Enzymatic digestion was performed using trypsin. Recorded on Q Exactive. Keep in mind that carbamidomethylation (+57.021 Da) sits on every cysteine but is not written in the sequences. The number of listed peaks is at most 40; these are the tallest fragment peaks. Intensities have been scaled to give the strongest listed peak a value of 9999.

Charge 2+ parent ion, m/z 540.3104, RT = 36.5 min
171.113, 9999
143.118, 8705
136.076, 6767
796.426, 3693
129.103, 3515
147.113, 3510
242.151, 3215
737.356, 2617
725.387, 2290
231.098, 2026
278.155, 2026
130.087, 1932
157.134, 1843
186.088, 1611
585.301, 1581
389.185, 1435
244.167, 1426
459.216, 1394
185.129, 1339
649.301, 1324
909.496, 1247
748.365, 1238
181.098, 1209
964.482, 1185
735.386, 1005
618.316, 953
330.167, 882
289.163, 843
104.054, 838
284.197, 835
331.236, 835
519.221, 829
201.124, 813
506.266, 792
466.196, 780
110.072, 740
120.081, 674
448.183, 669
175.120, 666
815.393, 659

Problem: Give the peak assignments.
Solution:
m/z 147.11: y(1)
m/z 331.24: y(3)
m/z 725.39: y(7)
m/z 796.43: y(8)
m/z 909.50: y(9)
m/z 171.11: b(2)
m/z 284.20: b(3)
m/z 129.10: y(1)-H2O
m/z 130.09: y(1)-NH3
m/z 143.12: a(2)
m/z 157.13: int IA-CO
m/z 185.13: int IA
m/z 242.15: int IAG
m/z 136.08: imm(Y)

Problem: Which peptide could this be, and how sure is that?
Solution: AVIAGSSYAIK
Chance of being right: 0.99

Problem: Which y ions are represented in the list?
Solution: y1, y3, y7, y8 and y9.

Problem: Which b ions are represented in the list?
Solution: b2 and b3.

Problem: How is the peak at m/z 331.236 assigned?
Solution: The ion y(3) accounts for m/z 331.236: the last 3 residues (AIK), charge 1+.

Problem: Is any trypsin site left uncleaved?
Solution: No missed sites.